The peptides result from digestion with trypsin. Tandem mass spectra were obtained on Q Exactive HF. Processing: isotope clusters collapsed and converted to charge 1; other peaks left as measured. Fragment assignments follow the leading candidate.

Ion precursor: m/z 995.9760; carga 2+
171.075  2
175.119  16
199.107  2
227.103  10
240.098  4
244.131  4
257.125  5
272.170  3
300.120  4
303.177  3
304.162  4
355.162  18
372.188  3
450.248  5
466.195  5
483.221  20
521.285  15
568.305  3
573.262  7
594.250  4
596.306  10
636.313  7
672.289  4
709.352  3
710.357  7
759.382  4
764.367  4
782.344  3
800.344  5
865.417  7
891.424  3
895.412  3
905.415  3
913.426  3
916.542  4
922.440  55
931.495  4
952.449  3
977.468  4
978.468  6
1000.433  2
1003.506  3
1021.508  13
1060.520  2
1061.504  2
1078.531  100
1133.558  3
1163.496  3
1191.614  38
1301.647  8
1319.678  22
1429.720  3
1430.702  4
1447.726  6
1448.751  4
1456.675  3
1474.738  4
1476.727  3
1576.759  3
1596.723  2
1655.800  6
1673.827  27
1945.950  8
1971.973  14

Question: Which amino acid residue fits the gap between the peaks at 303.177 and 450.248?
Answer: Gap 147.071: phenylalanine (F), residue mass 147.068.

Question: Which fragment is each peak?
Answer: {"y1 +R": 175.119, "y2 +Q": 303.177, "y3 +F": 450.248, "y4 +A": 521.285, "y5 +D": 636.313, "y6 +Q": 764.367, "y7 +T": 865.417, "y8 +G": 922.440, "y9 +V": 1021.508, "y10 +G": 1078.531, "y11 +I": 1191.614, "y11(2+)": 596.306, "y12 +Q": 1319.678, "y13 +Q": 1447.726, "y14 +E": 1576.759, "y15 +P": 1673.827, "b6": 672.289, "b7 +Q": 800.344, "b8 +I": 913.426, "y8-NH3": 905.415, "y9-H2O": 1003.506, "y10-H2O": 1060.520, "y10-NH3": 1061.504, "y12-H2O": 1301.647, "y13-H2O": 1429.720, "y13-NH3": 1430.702, "y15-H2O": 1655.800, "b2-H2O": 171.075, "b3-H2O": 300.120, "b7-H2O": 782.344, "b8-H2O": 895.412, "b9-H2O": 952.449, "int(EP-CO)": 199.107, "int(EP)": 227.103, "int(QQ)": 257.125, "int(PEQ)": 355.162, "int(PEQQ)": 483.221}

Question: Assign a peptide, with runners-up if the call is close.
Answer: TSEPEQQIGVGTQDAFQR - high, 99%

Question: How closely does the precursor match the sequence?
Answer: Since the calculated m/z is 995.9769, the error works out to -0.9 ppm.

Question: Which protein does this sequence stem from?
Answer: AP-4-A phosphorylase (SRIMR7_34150, A0ABY3ZAV0), residues 2 to 19.

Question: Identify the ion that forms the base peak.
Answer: m/z 1078.531 is due to y10, that is, the last 10 residues (GVGTQDAFQR), charge 1+.

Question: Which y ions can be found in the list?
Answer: y1, y2, y3, y4, y5, y6, y7, y8, y9, y10, y11, y12, y13, y14 and y15.